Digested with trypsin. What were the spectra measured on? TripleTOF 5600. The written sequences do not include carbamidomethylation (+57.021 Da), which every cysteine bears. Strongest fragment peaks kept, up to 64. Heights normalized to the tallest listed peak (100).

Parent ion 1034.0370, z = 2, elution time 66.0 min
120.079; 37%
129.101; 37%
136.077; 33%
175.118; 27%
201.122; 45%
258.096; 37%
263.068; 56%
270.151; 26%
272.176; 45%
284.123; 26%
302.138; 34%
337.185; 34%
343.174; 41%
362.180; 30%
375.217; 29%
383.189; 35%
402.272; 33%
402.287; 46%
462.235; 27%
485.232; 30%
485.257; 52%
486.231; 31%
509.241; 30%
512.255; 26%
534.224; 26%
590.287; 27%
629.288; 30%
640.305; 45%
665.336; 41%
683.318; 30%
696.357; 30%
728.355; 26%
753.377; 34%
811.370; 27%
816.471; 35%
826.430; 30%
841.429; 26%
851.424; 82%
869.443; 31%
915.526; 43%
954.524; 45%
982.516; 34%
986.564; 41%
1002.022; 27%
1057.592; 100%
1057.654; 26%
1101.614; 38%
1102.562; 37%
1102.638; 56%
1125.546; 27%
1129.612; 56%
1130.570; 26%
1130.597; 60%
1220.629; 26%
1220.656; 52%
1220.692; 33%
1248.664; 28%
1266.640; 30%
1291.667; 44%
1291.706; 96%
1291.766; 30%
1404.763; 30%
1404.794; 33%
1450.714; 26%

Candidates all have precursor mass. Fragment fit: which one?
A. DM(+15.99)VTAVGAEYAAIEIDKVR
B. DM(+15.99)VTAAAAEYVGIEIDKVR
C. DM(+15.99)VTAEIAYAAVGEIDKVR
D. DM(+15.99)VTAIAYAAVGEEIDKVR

C. In terms of matched b and y ions, the counts are 4 for A, 4 for B, 11 for C and 4 for D.

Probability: 90%
Annotated peaks:
1057.592: y10
1291.706: y12
263.068: b2
1220.656: y11
402.287: y3
915.526: y8
986.564: y9
816.471: y7
136.077: imm(Y)
1404.794: y13
175.118: y1
1002.022: p-CH4SO^2
534.224: b5